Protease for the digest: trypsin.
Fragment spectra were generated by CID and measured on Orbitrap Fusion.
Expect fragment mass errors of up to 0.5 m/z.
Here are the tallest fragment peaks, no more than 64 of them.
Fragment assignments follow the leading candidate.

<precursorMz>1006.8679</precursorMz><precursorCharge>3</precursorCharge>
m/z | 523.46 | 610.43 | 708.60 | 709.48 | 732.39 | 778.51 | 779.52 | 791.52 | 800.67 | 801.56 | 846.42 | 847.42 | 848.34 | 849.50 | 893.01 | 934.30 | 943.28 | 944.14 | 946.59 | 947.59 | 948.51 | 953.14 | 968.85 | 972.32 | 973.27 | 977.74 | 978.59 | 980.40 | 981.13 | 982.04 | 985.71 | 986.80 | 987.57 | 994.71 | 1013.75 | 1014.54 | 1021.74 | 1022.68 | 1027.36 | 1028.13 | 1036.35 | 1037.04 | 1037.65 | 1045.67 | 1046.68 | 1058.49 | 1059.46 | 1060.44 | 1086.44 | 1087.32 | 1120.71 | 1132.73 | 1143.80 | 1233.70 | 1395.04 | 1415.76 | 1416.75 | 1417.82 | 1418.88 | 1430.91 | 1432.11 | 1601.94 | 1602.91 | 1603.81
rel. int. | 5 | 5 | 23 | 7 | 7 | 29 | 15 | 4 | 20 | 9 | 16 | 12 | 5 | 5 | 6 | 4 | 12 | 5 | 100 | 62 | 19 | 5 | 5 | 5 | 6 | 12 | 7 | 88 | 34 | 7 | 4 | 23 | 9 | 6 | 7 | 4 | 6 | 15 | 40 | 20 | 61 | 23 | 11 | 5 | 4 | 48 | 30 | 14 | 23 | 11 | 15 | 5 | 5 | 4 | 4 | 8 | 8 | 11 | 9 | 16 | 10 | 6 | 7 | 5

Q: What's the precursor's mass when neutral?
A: With 1.00728 as the proton mass, (m/z − 1.00728) × 3 = 3017.582 Da.

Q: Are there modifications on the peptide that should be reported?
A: Yes, it has a TMT 6/10/11-plex tag on the N-terminus, a TMT 6/10/11-plex tag on K9 and a TMT 6/10/11-plex tag on K23.

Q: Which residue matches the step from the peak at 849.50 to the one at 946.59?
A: Taking the difference yields 97.09, in agreement with proline (P), residue mass 97.05.

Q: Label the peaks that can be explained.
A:
610.43	y3+
778.51	y5+
779.52	y5+ 13C
849.50	y6+
946.59	y7+
947.59	y7+ 13C
980.40	y15++
1037.04	b16++
1045.67	y8+
1046.68	y8+ 13C
1086.44	y17++
1132.73	y9+
1233.70	y10+
1417.82	y12+ or b9+

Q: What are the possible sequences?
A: {"(tmt)-CVACQNPDK(tmt)PSPSTSVPAPASFK(tmt)": 0.99}

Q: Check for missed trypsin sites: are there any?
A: Count: 0.

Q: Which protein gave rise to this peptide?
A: E3 SUMO-protein ligase RanBP2 (RANBP2, P49792), residues 1563 to 1585.

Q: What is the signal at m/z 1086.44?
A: The signal at m/z 1086.44 corresponds to y17++, namely the last 17 residues (PDKPSPSTSVPAPASFK), charge 2+.